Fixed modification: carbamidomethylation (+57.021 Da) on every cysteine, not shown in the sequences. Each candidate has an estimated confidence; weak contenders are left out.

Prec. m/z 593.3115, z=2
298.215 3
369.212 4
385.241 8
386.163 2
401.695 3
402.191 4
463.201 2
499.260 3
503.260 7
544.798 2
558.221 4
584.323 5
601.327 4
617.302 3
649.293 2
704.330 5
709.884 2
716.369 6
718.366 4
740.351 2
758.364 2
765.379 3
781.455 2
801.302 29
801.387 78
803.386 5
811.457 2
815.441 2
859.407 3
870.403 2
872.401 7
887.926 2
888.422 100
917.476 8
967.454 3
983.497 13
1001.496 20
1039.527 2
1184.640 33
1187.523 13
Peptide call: ALISPSNPQMK, almost certain
Modified residues: none; Calculated mass: 1184.6223 Da; Error: -11.7 ppm; Intensity explained: 60%; Backbone bonds with an ion: 7 of 10; From protein: 26S proteasome regulatory subunit RPN1 (PDIGIT_LOCUS15498, A0A9W4USK7); Taxon: Periconia digitata; Specificity: one end was not made by the enzyme
What each peak is:
| m/z | ion |
|---|---|
| 298.215 | b3 |
| 385.241 | b4 |
| 386.163 | int SPSN |
| 503.260 | y4 |
| 617.302 | y5 |
| 704.330 | y6 |
| 801.387 | y7 |
| 870.403 | y8-H2O |
| 888.422 | y8 |
| 983.497 | y9-H2O |
| 1001.496 | y9 |
| 1039.527 | b10 |

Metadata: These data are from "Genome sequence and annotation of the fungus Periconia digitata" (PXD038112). Organism: Periconia digitata. Conditions of this sample: strain: Y3 (CNCM I-4278); material: mycelium. Enzyme used for proteolysis: trypsin. The instrument in this experiment was timsTOF Pro.